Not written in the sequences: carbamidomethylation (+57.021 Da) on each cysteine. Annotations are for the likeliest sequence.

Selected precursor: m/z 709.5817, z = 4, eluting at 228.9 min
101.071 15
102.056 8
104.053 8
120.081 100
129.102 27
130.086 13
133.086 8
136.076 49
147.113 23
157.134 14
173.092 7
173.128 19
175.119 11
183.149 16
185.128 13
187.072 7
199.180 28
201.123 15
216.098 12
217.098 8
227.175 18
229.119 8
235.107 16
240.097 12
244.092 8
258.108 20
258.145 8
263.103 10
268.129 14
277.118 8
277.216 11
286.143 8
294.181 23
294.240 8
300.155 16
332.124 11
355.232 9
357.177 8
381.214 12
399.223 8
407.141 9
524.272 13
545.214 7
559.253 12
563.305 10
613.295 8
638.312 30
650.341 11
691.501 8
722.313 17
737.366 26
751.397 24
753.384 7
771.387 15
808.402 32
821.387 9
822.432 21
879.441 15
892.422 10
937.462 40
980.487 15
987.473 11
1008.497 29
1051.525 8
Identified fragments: 147.113 y1, 563.305 y5, 650.341 y6, 737.366 y7, 808.402 y8, 879.441 y9, 980.487 y10, 1051.525 y11, 300.155 b2, 129.102 y1-H2O, 130.086 y1-NH3, 258.145 y2-H2O, 332.124 internal-EMA, 399.223 internal-VALD, 102.056 imm. E, 104.053 imm. M, 120.081 imm. F, 136.076 imm. Y
Putative peptide: [+42.0106]-EKLCYVALDFENEMATAASSSSLEK (probable, 90%)
Mods: acetylation on the N-terminus
Elemental formula: C121H191N29O45S2
Calculated mass: 2834.2990 Da
Bond coverage: 9 of 24

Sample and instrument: The material is from Homo sapiens. Recorded for this sample: material: peripheral blood mononuclear cells; treatment: untreated control; extract: nuclear proteins; method: Q Exactive LC-MS/MS. Digestion was done with trypsin. Ions fragmented via HCD.